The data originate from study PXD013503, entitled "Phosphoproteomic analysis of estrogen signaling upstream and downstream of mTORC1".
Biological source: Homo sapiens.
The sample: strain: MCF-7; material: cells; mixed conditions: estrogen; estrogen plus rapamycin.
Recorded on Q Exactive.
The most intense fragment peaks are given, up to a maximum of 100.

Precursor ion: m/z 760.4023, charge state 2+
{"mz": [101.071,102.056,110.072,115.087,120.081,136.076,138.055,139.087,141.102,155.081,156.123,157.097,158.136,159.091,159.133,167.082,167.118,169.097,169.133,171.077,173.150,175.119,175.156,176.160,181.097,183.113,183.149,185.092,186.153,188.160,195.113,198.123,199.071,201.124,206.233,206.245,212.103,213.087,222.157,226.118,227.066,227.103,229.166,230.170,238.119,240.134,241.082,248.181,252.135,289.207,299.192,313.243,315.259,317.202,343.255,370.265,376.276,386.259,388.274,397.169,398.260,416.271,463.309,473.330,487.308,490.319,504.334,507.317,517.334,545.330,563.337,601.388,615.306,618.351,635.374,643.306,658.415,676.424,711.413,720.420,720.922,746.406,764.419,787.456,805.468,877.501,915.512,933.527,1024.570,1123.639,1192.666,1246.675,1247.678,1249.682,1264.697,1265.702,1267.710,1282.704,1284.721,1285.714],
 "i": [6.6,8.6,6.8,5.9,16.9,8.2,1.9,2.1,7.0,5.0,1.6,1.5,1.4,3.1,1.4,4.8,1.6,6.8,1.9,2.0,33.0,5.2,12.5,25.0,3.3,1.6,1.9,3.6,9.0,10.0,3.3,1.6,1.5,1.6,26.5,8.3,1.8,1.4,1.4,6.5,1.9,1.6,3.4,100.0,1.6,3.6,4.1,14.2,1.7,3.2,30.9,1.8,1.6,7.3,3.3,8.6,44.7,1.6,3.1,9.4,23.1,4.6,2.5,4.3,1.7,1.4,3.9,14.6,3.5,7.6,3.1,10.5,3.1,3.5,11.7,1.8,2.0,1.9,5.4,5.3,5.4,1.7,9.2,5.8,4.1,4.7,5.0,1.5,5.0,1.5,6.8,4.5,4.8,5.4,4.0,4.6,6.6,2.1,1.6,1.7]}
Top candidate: [TMT6plex]-S[Phospho]VFLEQMK[TMT6plex] (near certain)
Formula: C60[13C]8H113N12[15N]2O20PS | Calculated mass: 1518.7923 Da | Intensity explained: 41% | Protein: eIF5-mimic protein 2 (BZW1, Q7L1Q6) | Residues: 391-398 | Neutral mass: 1518.790 Da
Fragment assignments:
376.28 → y1
507.32 → y2
635.37 → y3
764.42 → y4
877.50 → y5
1024.57 → y6
1123.64 → y7
397.17 → b1
643.31 → b3
618.35 → y3-NH3
746.41 → y4-H2O
398.26 → b2-H3PO4
545.33 → b3-H3PO4
658.42 → b4-H3PO4
787.46 → b5-H3PO4
915.51 → b6-H3PO4
615.31 → a3
711.41 → p-H3PO4++
101.07 → immonium Q
102.06 → immonium E
120.08 → immonium F
230.17 → cleaved tag